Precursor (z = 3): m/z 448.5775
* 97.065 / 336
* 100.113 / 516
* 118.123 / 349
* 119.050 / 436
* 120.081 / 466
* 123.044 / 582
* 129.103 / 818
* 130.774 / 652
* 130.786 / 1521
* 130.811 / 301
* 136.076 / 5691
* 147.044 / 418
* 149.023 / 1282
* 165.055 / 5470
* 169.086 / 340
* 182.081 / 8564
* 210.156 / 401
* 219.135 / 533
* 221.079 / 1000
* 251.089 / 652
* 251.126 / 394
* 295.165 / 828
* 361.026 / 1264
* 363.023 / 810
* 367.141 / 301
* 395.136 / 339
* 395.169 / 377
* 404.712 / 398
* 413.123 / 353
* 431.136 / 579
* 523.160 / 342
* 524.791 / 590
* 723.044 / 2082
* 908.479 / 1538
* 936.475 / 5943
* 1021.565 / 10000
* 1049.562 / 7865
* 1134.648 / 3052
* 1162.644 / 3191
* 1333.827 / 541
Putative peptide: RQRHTEGAILY
Chance of being right: 0.90
Mods: none; Molecular formula: C58H94N20O17; Precursor error: +0.1 ppm; Share of listed intensity explained: 66%; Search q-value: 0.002; Species: Homo sapiens; Precursor neutral mass: 1342.711 Da
Marked peaks:
* 97.065 / 336 [n/a]
* 100.113 / 516 [n/a]
* 118.123 / 349 [n/a]
* 119.050 / 436 [n/a]
* 120.081 / 466 [n/a]
* 123.044 / 582 [n/a]
* 129.103 / 818 [n/a]
* 130.774 / 652 [n/a]
* 130.786 / 1521 [n/a]
* 130.811 / 301 [n/a]
* 136.076 / 5691 [Imm-Y]
* 147.044 / 418 [n/a]
* 149.023 / 1282 [n/a]
* 165.055 / 5470 [n/a]
* 169.086 / 340 [n/a]
* 182.081 / 8564 [y1]
* 210.156 / 401 [n/a]
* 219.135 / 533 [n/a]
* 221.079 / 1000 [n/a]
* 251.089 / 652 [n/a]
* 251.126 / 394 [n/a]
* 295.165 / 828 [y2]
* 361.026 / 1264 [n/a]
* 363.023 / 810 [n/a]
* 367.141 / 301 [n/a]
* 395.136 / 339 [n/a]
* 395.169 / 377 [n/a]
* 404.712 / 398 [b6(2+)]
* 413.123 / 353 [n/a]
* 431.136 / 579 [n/a]
* 523.160 / 342 [n/a]
* 524.791 / 590 [n/a]
* 723.044 / 2082 [n/a]
* 908.479 / 1538 [a8]
* 936.475 / 5943 [b8]
* 1021.565 / 10000 [a9]
* 1049.562 / 7865 [b9]
* 1134.648 / 3052 [a10]
* 1162.644 / 3191 [b10]
* 1333.827 / 541 [n/a]

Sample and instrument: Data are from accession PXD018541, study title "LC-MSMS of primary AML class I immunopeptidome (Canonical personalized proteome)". The sample material stems from Homo sapiens. Recorded for this sample: material: leukemic blasts; clinical group: acute myeloid leukemia; extract: MHC class I peptides. Digestion protocol: none (no protease). What were the spectra measured on? Q Exactive HF.